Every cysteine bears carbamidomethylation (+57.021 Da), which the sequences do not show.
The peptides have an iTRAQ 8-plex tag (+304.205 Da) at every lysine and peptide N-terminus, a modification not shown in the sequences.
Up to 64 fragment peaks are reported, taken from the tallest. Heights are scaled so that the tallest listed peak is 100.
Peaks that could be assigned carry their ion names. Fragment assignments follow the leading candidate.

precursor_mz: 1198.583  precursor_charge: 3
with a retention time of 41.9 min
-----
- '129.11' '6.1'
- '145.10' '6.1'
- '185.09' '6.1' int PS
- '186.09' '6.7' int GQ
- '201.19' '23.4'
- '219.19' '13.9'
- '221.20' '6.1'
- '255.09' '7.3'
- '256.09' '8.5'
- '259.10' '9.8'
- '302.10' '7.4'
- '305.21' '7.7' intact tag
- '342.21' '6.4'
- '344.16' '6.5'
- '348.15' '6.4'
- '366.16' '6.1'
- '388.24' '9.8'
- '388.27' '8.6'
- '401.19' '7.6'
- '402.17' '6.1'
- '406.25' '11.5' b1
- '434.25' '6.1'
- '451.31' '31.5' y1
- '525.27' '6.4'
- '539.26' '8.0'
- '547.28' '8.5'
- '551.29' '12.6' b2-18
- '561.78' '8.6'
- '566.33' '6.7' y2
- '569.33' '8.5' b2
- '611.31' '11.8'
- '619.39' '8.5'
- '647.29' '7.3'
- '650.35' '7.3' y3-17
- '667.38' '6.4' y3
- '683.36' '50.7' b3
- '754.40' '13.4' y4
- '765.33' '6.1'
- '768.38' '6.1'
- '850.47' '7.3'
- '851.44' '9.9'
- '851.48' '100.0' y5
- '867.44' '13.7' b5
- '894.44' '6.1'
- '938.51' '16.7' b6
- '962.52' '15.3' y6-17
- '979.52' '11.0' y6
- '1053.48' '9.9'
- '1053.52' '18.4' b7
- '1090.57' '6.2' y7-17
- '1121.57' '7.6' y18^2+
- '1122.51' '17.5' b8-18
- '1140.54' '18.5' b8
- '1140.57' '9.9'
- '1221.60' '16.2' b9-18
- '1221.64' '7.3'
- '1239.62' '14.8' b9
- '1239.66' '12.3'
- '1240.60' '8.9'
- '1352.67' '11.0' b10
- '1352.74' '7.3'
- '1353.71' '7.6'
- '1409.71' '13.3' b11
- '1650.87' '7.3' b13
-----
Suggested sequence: TYNPSADSVIGQLASSMDEDTQQPSTDK
Confidence: 0.99
Mods: only the fixed ones | Chemical formula: C136[13C]14H241N39[15N]2O58S | Monoisotopic mass: 3592.7300 Da | Explained intensity: 60% | Bonds covered: 17 of 27 | Organism: Arachis hypogaea

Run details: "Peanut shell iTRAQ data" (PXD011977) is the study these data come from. The sample was taken from Arachis hypogaea. The protease here was trypsin. Instrument for these spectra: TripleTOF 5600.